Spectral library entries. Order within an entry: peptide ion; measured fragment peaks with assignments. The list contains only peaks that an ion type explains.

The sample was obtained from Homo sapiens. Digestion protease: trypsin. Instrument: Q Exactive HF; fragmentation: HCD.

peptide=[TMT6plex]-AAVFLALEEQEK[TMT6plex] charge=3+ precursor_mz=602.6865
120.081	25	Imm-F
157.134	7	internal LA-CO
185.128	6	internal LA
215.139	7	internal LE-CO
230.114	8	internal EQ-CO
230.170	50	cleaved tag
240.098	8	internal EQ-H2O
243.134	7	internal LE
258.109	8	internal EQ
273.212	4	a1
301.207	9	b1
308.187	4	y3-H2O^2
372.244	22	b2
376.276	86	y1
443.318	7	a3
471.313	54	b3
487.308	9	y2-H2O
505.318	32	y2
590.386	7	a4
616.350	13	y3-NH3
618.381	100	b4
633.377	14	y3
703.470	7	a5
731.465	56	b5
744.409	6	y4-H2O
762.416	27	y4
802.502	46	b6
873.450	3	y5-H2O
891.462	8	y5
Conf.: 99%

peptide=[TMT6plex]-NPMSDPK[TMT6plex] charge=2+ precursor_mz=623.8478
201.106	4	internal PM-CO
229.101	2	internal PM
230.170	70	cleaved tag
316.218	16	a1
344.213	36	b1
376.276	14	y1
431.160	4	internal PMSD
441.266	4	b2
473.328	100	y2
544.311	3	a3
572.307	4	b3
588.357	1	y3
631.343	1	a4
659.338	3	b4
675.388	2	y4
756.356	1	b5-H2O
757.339	2	b5-NH3
774.365	27	b5
806.427	2	y5
903.481	7	y6
Conf.: 99%

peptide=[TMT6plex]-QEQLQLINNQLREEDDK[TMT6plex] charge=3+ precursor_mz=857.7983
230.170	100	cleaved tag
242.150	7	internal QL
330.233	18	a1
358.229	26	b1
376.275	52	y1
459.276	11	a2
487.271	24	b2
491.302	26	y2
587.340	24	a3
606.329	10	y3
615.330	38	b3
700.418	6	a4
728.413	23	b4
735.372	7	y4
846.404	4	y5-H2O
864.414	11	y5
922.488	4	y13^2
969.557	19	b6
1041.046	7	b15^2
1082.643	8	b7
1098.560	9	b16^2
1107.573	5	y16^2
1196.684	4	b8
Conf.: 99%

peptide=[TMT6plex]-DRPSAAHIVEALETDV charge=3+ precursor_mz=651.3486
110.072	13	Imm-H
118.087	3	y1
157.134	2	internal AL-CO
185.092	2	internal PS
185.128	3	internal AL
189.087	4	internal TD-CO
199.072	2	internal TD-H2O
201.087	2	internal EA
215.103	2	y2-H2O
215.139	2	internal LE-CO
217.082	8	internal TD
229.118	3	internal VE
230.170	10	cleaved tag
233.113	6	y2
243.134	2	internal LE
300.155	2	internal VEA
345.197	6	b1
414.233	6	b6^2
473.757	2	b7-H2O^2
474.248	4	b7-NH3^2
482.762	100	b7^2
539.304	34	b8^2
588.839	17	b9^2
653.359	28	b10^2
688.878	11	b11^2
799.462	3	a6
810.432	3	b6-NH3
827.458	7	b6
936.524	2	a7
964.517	8	b7
Conf.: 99%